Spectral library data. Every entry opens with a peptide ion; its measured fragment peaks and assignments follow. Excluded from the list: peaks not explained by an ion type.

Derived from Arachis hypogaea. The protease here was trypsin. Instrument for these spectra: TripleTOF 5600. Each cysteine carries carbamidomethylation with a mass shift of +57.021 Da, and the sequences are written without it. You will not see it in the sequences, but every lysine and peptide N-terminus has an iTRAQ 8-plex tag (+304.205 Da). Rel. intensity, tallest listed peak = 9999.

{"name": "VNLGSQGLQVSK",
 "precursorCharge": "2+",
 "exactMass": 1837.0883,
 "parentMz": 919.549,
 "masses": [305.210, 404.283, 451.316, 518.316, 538.342, 631.408, 637.406, 688.419, 748.452, 775.473, 903.531, 911.054, 935.586, 1046.631, 1073.636, 1207.687, 1300.744, 1434.833, 1838.084],
 "heights": [240, 660, 303, 331, 531, 366, 148, 148, 105, 106, 191, 148, 169, 106, 154, 141, 176, 254, 9999],
 "annotation": ["intact tag", "b1", "y1", "b2", "y2", "b3", "y3", "b4", "y4-NH3", "b5", "b6", "p-NH3++", "y6", "y7-NH3", "b8", "y9", "b10", "y11", "p"]}
Conf.: 99%

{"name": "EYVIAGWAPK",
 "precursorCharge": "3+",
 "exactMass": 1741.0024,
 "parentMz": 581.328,
 "masses": [136.075, 159.091, 244.107, 305.210, 434.252, 451.312, 548.368, 569.315, 597.315, 668.395, 696.386, 809.467, 880.498, 937.526],
 "heights": [1830, 9809, 1067, 1348, 7079, 5932, 9408, 1816, 8803, 1767, 9999, 3695, 1640, 2151],
 "annotation": ["imm. Y", "imm. W", "GW internal", "intact tag", "b1", "y1", "y2", "a2", "b2", "a3", "b3", "b4", "b5", "b6"]}
Conf.: 99%